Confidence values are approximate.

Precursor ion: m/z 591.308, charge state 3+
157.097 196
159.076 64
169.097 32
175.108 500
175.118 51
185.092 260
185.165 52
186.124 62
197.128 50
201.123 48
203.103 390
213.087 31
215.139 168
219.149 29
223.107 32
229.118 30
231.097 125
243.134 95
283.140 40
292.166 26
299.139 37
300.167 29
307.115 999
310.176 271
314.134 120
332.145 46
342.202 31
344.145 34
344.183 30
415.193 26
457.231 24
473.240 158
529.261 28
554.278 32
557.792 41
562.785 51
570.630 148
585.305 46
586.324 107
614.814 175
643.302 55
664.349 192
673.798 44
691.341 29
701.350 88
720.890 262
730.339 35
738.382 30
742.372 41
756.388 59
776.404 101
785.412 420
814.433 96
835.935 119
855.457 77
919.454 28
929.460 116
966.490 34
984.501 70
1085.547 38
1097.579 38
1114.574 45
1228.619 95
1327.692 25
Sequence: TTELVNK[+57.0215]DLDIYYK [probable]
Elemental formula: C80H126N18O27
Share of listed intensity explained: 64%
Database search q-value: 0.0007
Measured neutral mass: 1770.902 Da
Assigned peaks: 310.176 is y2 | 473.240 is y3 | 586.324 is y4 | 701.350 is y5 | 814.433 is y6 | 929.460 is y7 | 1114.574 is y8 | 557.792 is y8 2+ | 1228.619 is y9 | 614.814 is y9 2+ | 1327.692 is y10 | 664.349 is y10 2+ | 720.890 is y11 2+ | 785.412 is y12 2+ | 835.935 is y13 2+ | 203.103 is b2 | 332.145 is b3 | 292.166 is y2-H2O | 776.404 is y12-H2O 2+ | 185.092 is b2-H2O | 314.134 is b3-H2O | 175.108 is a2 | 585.305 is precursor-H2O 3+ | 201.123 is int. DL-CO | 213.087 is int. TE-H2O | 215.139 is int. EL-CO | 229.118 is int. DL | 231.097 is int. TE | 243.134 is int. EL | 300.167 is int. NK[+57.0215] | 342.202 is int. ELV | 344.145 is int. DLD | 344.183 is int. TEL | 415.193 is int. NK[+57.0215]D | 457.231 is int. DLDI | 529.261 is int. K[+57.0215]DLD

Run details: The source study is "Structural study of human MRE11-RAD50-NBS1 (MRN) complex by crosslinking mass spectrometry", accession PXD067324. The specimen is from Homo sapiens. Recorded for this sample: material: purified recombinant MRN complex with ATM and DNA; strain: Expi293F (expression host); treatment: BS3 crosslinking with 80 bp dsDNA, ATP and ATM; extract: in-gel trypsin digest. The protein sample was treated with trypsin for digestion. The mass spectrometer used for acquisition was Orbitrap Exploris 480. Peaks come from MaxQuant's processed lists, in which most multiply charged fragments are given as 1+.